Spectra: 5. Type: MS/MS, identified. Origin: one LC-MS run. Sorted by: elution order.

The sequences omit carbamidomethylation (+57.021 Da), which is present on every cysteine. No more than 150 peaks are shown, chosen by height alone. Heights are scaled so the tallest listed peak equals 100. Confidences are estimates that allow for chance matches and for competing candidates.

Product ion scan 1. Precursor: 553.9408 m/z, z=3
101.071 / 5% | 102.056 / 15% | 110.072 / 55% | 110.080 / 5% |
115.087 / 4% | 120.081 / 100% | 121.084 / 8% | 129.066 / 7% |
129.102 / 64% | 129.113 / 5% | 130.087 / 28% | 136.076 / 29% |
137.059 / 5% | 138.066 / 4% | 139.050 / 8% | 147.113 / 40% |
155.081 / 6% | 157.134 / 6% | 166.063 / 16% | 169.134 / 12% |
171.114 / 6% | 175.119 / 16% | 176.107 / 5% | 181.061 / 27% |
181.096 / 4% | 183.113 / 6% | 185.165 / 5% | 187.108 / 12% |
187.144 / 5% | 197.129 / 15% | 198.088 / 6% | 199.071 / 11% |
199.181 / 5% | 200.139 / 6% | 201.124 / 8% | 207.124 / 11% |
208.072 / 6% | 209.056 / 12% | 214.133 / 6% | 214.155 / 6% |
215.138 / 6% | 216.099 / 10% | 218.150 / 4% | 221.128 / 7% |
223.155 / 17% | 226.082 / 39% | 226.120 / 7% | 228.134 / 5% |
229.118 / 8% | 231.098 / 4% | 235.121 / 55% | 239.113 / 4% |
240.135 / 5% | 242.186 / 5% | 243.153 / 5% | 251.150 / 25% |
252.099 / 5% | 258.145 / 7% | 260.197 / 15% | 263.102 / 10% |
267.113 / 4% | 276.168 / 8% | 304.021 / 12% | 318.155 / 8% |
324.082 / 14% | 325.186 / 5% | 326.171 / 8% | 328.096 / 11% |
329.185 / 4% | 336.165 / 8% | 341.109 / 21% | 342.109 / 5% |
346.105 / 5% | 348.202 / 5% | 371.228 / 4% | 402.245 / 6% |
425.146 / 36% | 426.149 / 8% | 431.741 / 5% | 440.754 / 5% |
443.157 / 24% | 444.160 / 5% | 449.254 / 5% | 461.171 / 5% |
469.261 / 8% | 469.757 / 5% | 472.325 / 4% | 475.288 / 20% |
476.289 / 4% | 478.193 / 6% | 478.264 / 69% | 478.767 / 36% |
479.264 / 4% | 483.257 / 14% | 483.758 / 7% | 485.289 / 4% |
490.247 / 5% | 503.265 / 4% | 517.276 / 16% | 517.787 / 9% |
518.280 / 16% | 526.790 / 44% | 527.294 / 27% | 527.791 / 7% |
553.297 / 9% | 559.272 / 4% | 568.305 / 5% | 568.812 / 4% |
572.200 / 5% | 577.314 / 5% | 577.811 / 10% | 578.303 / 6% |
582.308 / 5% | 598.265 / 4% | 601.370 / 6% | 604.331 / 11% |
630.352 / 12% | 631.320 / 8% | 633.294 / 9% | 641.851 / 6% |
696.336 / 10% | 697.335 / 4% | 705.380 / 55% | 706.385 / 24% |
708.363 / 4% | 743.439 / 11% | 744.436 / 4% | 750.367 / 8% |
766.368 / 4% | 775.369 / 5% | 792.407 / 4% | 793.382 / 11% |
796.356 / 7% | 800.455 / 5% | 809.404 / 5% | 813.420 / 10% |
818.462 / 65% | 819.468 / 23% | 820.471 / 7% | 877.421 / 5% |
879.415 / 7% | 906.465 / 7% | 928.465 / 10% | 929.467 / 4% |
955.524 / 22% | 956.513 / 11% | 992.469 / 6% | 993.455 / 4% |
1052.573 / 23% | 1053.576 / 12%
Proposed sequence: ENDFTPHLTESQLK at M+1
Posterior probability: 99%
Could also be: none
PTMs: none
Theoretical neutral mass: 1657.7948 Da
Order not shown by the fragments: E1-N2, D3-F4, S11-Q12
Peaks accounted for: 101.071 imm. Q | 102.056 a1 | 110.072 imm. H | 120.081 imm. F | 121.084 imm. F isotope | 129.102 y1-H2O | 130.087 y1-NH3 | 147.113 y1 | 187.144 int. LT-CO | 197.129 int. LT-H2O | 207.124 int. PH-CO | 215.138 int. LT | 216.099 a2 | 223.155 int. HL-CO | 226.082 b2-H2O | 231.098 int. TE | 235.121 int. PH | 242.186 y2-H2O | 251.150 int. HL | 260.197 y2 | 263.102 int. DF | 318.155 int. TPH-H2O | 336.165 int. TPH | 341.109 b3-H2O | 342.109 b3-H2O isotope | 348.202 int. PHL | 371.228 y3-NH3 | 449.254 int. TPHL | 469.261 y8-H2O^2 | 475.288 y4 | 476.289 y4 isotope | 478.193 int. NDFT | 478.264 y8^2 | 478.767 y8^2 isotope | 479.264 y8^2 2nd isotope | 517.787 y9-H2O^2 | 518.280 y9-NH3^2 | 526.790 y9^2 | 527.294 y9^2 isotope | 527.791 y9^2 2nd isotope | 568.305 y10-H2O^2 | 568.812 y10-H2O^2 isotope | 577.314 y10^2 | 577.811 y10^2 isotope | 604.331 y5 | 705.380 y6 | 706.385 y6 isotope | 708.363 y12^2 | 800.455 y7-H2O | 818.462 y7 | 819.468 y7 isotope | 820.471 y7 2nd isotope | 955.524 y8 | 1052.573 y9 | 1053.576 y9 isotope

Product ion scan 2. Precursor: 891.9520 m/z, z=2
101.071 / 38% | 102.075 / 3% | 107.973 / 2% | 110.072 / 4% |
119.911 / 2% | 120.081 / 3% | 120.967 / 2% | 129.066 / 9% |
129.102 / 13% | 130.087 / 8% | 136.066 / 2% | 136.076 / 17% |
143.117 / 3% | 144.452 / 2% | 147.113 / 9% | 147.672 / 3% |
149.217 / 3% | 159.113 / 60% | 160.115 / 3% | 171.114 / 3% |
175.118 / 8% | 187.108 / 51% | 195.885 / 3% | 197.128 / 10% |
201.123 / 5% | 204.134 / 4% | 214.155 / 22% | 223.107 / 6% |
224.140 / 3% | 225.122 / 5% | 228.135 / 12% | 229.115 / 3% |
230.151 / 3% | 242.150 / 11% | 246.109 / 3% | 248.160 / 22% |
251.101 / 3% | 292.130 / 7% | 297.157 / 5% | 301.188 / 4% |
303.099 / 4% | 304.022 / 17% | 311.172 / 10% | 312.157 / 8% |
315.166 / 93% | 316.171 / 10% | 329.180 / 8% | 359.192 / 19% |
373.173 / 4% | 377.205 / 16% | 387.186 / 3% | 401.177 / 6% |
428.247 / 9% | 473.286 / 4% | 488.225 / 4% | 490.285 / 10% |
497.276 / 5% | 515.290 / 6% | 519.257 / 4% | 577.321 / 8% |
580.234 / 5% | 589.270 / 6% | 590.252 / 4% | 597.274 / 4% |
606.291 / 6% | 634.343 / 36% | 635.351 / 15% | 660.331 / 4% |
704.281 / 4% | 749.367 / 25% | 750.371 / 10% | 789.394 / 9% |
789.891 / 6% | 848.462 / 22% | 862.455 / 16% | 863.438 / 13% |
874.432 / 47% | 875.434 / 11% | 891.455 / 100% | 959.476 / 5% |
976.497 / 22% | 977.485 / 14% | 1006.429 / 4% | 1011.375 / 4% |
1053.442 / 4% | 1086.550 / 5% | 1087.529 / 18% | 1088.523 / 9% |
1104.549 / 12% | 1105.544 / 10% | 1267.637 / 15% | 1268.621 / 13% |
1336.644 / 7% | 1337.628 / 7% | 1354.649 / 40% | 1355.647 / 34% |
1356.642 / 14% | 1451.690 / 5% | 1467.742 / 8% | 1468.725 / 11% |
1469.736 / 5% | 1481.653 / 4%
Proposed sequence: SVQISYQNLDGSIETK at M+1
Posterior probability: 99%
Could also be: none
PTMs: none
Theoretical neutral mass: 1780.8843 Da
Order not shown by the fragments: S1-V2
Peaks accounted for: 101.071 imm. Q | 102.075 imm. Q isotope | 129.102 y1-H2O | 130.087 y1-NH3 | 136.076 imm. Y | 147.113 y1 | 159.113 a2 | 160.115 a2 isotope | 187.108 b2 | 201.123 int. IS | 214.155 int. QI-CO | 223.107 int. SY-CO | 228.135 int. VQ | 230.151 y2-H2O | 242.150 int. QI | 248.160 y2 | 251.101 int. SY | 292.130 int. YQ | 297.157 b3-H2O | 311.172 int. QIS-H2O | 315.166 b3 | 316.171 b3 isotope | 329.180 int. QIS | 359.192 y3-H2O | 373.173 int. LDGS | 377.205 y3 | 387.186 int. GSIE | 428.247 b4 | 490.285 y4 | 497.276 b5-H2O | 515.290 b5 | 519.257 int. YQNL | 577.321 y5 | 634.343 y6 | 635.351 y6 isotope | 660.331 b6-H2O | 749.367 y7 | 750.371 y7 isotope | 789.394 y14-H2O^2 | 789.891 y14-H2O^2 isotope | 862.455 y8 | 891.455 prec^2 | 959.476 y9-NH3 | 976.497 y9 | 1086.550 y10-H2O | 1087.529 y10-NH3 | 1088.523 y10-NH3 isotope | 1104.549 y10 | 1105.544 y10 isotope | 1267.637 y11 | 1336.644 y12-H2O | 1337.628 y12-NH3 | 1354.649 y12 | 1355.647 y12 isotope | 1356.642 y12 2nd isotope | 1467.742 y13

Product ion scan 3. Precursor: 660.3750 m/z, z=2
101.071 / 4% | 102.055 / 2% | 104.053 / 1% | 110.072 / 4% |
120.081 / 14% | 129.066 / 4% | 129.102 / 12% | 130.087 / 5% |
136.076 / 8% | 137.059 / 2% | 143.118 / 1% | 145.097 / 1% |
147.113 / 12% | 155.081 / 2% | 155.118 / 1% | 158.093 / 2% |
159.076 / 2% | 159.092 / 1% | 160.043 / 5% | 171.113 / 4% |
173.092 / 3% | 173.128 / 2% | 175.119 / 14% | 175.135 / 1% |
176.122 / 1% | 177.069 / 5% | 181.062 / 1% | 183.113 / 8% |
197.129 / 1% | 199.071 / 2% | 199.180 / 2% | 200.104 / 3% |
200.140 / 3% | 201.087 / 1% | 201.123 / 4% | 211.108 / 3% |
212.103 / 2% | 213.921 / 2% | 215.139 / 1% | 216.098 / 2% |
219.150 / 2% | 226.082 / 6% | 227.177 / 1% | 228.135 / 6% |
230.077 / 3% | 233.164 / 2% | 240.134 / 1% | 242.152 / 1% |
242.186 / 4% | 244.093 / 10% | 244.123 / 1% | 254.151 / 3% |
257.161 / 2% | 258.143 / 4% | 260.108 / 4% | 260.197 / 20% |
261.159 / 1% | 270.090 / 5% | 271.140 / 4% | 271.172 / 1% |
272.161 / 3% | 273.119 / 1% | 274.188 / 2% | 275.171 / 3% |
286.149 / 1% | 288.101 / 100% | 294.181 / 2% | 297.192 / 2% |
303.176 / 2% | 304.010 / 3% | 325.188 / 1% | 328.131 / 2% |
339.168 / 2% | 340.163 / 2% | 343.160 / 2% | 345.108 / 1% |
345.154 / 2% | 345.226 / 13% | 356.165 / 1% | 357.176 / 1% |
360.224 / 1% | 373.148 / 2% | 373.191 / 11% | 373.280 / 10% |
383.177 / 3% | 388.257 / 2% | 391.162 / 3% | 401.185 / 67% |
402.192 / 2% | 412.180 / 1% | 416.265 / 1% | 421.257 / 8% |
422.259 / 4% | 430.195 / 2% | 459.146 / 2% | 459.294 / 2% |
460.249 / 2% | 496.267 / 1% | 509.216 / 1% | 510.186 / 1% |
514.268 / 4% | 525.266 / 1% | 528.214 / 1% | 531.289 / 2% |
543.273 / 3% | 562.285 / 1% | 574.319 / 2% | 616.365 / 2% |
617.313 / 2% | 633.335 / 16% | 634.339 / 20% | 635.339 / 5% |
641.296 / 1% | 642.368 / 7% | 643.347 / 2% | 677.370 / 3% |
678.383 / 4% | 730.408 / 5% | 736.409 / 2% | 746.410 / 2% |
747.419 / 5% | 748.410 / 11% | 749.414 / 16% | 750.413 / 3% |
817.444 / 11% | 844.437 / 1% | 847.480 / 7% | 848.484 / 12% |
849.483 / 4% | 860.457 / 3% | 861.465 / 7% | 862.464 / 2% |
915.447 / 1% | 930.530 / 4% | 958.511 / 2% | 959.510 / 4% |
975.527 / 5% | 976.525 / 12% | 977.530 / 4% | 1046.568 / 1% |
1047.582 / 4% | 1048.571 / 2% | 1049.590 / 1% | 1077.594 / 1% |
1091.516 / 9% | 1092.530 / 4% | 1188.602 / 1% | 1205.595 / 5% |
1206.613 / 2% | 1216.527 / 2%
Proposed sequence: IGTAQVANFLQR at M+2
Posterior probability: 85%
Could also be: other (15%)
PTMs: none
Theoretical neutral mass: 1316.7201 Da
Order not shown by the fragments: I1-G2, N8-F9
Peaks accounted for: 101.071 imm. Q | 120.081 imm. F | 143.118 a2 | 158.093 y1-NH3 | 171.113 b2 | 175.119 y1 | 176.122 y1 isotope | 254.151 b3-H2O | 272.161 b3 | 286.149 y2-NH3 | 303.176 y2 | 325.188 b4-H2O | 416.265 y3 | 574.319 y10^2 | 677.370 y5 | 748.410 y6 | 749.414 y6 isotope | 750.413 y6 2nd isotope | 847.480 y7 | 848.484 y7 isotope | 849.483 y7 2nd isotope | 958.511 y8-NH3 | 959.510 y8-NH3 isotope | 975.527 y8 | 976.525 y8 isotope | 977.530 y8 2nd isotope | 1046.568 y9

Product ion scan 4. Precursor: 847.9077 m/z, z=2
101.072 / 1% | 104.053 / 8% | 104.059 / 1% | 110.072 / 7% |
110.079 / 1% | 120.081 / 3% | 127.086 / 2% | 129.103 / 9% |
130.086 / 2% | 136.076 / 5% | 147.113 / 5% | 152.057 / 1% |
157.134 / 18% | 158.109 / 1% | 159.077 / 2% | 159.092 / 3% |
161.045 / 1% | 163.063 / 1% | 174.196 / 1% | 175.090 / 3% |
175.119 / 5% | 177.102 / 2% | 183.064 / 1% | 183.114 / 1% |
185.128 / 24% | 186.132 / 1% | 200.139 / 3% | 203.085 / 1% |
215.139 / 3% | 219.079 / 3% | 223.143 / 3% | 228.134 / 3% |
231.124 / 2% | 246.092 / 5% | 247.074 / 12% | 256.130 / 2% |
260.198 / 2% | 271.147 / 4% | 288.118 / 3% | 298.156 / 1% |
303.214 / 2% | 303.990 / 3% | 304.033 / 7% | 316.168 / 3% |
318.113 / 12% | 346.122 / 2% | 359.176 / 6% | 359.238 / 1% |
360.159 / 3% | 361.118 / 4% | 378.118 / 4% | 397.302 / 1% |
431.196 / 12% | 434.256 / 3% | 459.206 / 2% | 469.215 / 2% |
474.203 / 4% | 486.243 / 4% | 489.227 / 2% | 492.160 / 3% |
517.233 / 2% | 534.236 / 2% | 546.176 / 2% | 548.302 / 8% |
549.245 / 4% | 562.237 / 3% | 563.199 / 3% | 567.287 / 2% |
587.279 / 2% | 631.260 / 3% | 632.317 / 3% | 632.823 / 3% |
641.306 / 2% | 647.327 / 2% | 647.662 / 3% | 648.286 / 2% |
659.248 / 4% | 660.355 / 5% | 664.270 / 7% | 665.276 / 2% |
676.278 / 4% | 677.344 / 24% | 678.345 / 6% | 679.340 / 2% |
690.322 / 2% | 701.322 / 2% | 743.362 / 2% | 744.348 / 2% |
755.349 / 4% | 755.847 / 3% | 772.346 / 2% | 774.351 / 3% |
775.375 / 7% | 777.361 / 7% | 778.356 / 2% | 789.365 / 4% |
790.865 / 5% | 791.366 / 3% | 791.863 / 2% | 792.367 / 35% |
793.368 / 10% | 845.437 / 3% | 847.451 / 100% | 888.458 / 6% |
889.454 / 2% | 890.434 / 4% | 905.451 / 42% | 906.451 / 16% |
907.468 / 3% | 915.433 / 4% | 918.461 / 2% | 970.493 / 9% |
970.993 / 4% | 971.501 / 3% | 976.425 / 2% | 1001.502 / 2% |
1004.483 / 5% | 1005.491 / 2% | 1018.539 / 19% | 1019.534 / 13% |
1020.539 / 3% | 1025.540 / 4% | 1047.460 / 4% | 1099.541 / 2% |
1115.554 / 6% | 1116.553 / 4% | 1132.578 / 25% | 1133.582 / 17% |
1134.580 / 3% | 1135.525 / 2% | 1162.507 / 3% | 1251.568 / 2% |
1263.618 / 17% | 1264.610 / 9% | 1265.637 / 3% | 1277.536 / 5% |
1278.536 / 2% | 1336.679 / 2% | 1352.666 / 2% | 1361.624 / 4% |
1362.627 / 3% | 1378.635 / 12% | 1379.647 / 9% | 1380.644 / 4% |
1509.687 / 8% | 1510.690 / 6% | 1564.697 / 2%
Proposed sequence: IAMDMNLIDENMRK at M+1
Posterior probability: 99%
Could also be: none
PTMs: none
Theoretical neutral mass: 1692.7997 Da
Order not shown by the fragments: none
Peaks accounted for: 104.053 imm. M | 129.103 y1-H2O | 130.086 y1-NH3 | 147.113 y1 | 157.134 a2 | 175.090 int. AM-CO | 185.128 b2 | 186.132 b2 isotope | 200.139 int. NL-CO | 203.085 int. AM | 219.079 int. MD-CO | 228.134 int. NL | 246.092 int. MN | 247.074 int. MD | 298.156 b3-H2O | 303.214 y2 | 316.168 b3 | 318.113 int. AMD | 359.176 int. MNL | 361.118 int. DMN | 378.118 int. MDM | 431.196 b4 | 434.256 y3 | 474.203 int. DMNL | 492.160 int. MDMN | 548.302 y4 | 562.237 b5 | 632.317 y10^2 | 632.823 y10^2 isotope | 648.286 a6 | 659.248 b6-NH3 | 676.278 b6 | 677.344 y5 | 678.345 y5 isotope | 755.349 y12^2 | 755.847 y12^2 isotope | 774.351 b13^2 | 789.365 b7 | 790.865 y13^2 | 791.366 y13^2 isotope | 791.863 y13^2 2nd isotope | 792.367 y6 | 793.368 y6 isotope | 905.451 y7 | 906.451 y7 isotope | 1001.502 y8-NH3 | 1018.539 y8 | 1019.534 y8 isotope | 1020.539 y8 2nd isotope | 1115.554 y9-NH3 | 1116.553 y9-NH3 isotope | 1132.578 y9 | 1133.582 y9 isotope | 1134.580 y9 2nd isotope | 1263.618 y10 | 1361.624 y11-NH3 | 1362.627 y11-NH3 isotope | 1378.635 y11 | 1379.647 y11 isotope | 1380.644 y11 2nd isotope | 1509.687 y12 | 1510.690 y12 isotope

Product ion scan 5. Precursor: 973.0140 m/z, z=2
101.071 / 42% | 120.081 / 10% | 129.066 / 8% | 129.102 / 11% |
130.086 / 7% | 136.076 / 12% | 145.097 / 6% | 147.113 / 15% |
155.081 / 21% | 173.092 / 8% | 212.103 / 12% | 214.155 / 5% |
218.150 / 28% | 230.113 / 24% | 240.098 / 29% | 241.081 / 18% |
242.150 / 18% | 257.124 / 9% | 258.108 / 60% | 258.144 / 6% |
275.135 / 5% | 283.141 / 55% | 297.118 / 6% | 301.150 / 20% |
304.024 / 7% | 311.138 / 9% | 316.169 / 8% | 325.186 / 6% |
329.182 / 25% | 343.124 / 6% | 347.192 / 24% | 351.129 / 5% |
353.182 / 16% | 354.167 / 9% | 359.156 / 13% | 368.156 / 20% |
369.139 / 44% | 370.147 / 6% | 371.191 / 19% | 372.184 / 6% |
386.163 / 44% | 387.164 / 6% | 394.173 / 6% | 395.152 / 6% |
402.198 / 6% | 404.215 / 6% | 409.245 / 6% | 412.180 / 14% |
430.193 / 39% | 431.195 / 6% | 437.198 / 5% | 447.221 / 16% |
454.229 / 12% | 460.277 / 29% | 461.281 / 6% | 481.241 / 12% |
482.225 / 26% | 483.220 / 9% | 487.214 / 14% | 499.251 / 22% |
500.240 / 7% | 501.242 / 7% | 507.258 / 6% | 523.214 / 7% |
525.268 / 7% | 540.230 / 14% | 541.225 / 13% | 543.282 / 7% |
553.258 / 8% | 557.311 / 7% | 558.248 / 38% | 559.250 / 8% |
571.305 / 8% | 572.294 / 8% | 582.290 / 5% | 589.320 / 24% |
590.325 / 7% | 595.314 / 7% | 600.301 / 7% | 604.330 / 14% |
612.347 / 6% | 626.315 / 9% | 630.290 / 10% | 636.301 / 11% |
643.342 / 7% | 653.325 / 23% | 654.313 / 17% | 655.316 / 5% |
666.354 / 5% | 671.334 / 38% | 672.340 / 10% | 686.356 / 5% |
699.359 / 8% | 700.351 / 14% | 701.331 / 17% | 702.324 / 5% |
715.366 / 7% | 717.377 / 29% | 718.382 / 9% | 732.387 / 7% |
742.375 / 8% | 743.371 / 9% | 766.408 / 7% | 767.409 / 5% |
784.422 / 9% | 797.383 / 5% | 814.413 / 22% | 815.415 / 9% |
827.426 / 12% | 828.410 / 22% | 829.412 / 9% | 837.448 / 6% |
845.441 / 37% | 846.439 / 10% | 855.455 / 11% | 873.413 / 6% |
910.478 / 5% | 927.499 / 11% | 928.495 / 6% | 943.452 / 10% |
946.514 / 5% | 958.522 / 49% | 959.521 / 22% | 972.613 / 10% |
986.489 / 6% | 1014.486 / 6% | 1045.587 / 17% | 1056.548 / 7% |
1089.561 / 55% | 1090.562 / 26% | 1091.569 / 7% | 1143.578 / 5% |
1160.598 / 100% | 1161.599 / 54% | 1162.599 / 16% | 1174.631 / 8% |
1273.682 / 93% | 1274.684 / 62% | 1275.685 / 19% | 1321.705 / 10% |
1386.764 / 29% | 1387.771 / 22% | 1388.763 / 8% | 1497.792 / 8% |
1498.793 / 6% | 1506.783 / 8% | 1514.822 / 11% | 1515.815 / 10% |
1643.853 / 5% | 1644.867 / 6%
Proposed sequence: ATQEQIIAMLQQEIEAK at M+1
Posterior probability: 99%
Could also be: none
PTMs: none
Theoretical neutral mass: 1943.0034 Da
Order not shown by the fragments: A1-T2
Peaks accounted for: 101.071 imm. Q | 129.102 y1-H2O | 130.086 y1-NH3 | 145.097 a2 | 147.113 y1 | 155.081 b2-H2O | 173.092 b2 | 212.103 int. TQ-H2O | 214.155 int. QI-CO | 218.150 y2 | 230.113 int. TQ | 240.098 int. QE-H2O | 242.150 int. QI | 257.124 int. QQ | 258.108 int. QE | 283.141 b3-H2O | 301.150 b3 | 316.169 int. IAM | 329.182 y3-H2O | 347.192 y3 | 353.182 int. EQI-H2O | 359.156 int. TQE | 371.191 int. EQI | 402.198 a4 | 412.180 b4-H2O | 430.193 b4 | 431.195 b4 isotope | 460.277 y4 | 461.281 y4 isotope | 487.214 int. TQEQ | 499.251 int. QEQI | 541.225 b5-NH3 | 558.248 b5 | 559.250 b5 isotope | 571.305 y5-H2O | 572.294 y5-NH3 | 589.320 y5 | 590.325 y5 isotope | 643.342 a6 | 653.325 b6-H2O | 654.313 b6-NH3 | 655.316 b6-NH3 isotope | 671.334 b6 | 672.340 b6 isotope | 700.351 y6-NH3 | 717.377 y6 | 718.382 y6 isotope | 766.408 b7-H2O | 767.409 b7-H2O isotope | 784.422 b7 | 827.426 y7-H2O | 828.410 y7-NH3 | 829.412 y7-NH3 isotope | 837.448 b8-H2O | 845.441 y7 | 846.439 y7 isotope | 855.455 b8 | 958.522 y8 | 959.521 y8 isotope | 986.489 b9 | 1089.561 y9 | 1090.562 y9 isotope | 1091.569 y9 2nd isotope | 1143.578 y10-NH3 | 1160.598 y10 | 1161.599 y10 isotope | 1162.599 y10 2nd isotope | 1273.682 y11 | 1274.684 y11 isotope | 1275.685 y11 2nd isotope | 1386.764 y12 | 1387.771 y12 isotope | 1388.763 y12 2nd isotope | 1497.792 y13-NH3 | 1498.793 y13-NH3 isotope | 1514.822 y13 | 1515.815 y13 isotope | 1643.853 y14 | 1644.867 y14 isotope

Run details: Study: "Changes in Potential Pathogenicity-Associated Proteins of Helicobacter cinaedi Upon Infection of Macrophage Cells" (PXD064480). This one is from Helicobacter cinaedi CCUG 18818 = ATCC BAA-847. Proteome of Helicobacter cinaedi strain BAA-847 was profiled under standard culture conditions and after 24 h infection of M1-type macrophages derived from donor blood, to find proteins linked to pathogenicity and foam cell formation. Proteolytic enzyme: trypsin. The instrument used was Q Exactive HF.